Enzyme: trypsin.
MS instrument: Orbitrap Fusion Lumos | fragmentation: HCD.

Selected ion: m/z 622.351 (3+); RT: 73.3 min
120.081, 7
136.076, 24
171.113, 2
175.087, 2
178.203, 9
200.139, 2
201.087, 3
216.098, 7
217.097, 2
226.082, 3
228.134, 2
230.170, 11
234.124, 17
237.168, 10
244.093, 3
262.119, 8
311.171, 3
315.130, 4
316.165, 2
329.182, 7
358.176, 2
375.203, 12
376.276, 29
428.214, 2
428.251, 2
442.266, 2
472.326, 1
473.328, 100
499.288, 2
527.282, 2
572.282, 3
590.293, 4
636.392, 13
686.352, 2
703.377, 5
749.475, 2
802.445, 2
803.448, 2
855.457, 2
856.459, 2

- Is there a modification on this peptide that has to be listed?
  Yes. Reportable: a TMT 6/10/11-plex tag on K14.

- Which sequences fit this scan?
  1. NFISQIVAENLYPK[+229.1629] - 0.99

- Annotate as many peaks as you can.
  120.08,imm. F
136.08,imm. Y
171.11,internal VA
200.14,internal NL-CO
201.09,internal AE
216.10,internal SQ
226.08,internal EN-H2O
228.13,internal NL
230.17,cleaved tag
234.12,a2
237.17,y2^2
244.09,internal EN
262.12,b2
311.17,internal ISQ-H2O
315.13,internal AEN
329.18,internal ISQ
358.18,b3-NH3
375.20,b3
376.28,y1
428.21,internal AENL
428.25,internal SQIV
442.27,internal ISQI
473.33,y2
572.28,b5-H2O
590.29,b5
636.39,y3
686.35,b6-NH3
703.38,b6
749.48,y4
802.45,b7
856.46,b8-NH3

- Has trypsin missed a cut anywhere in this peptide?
  None present.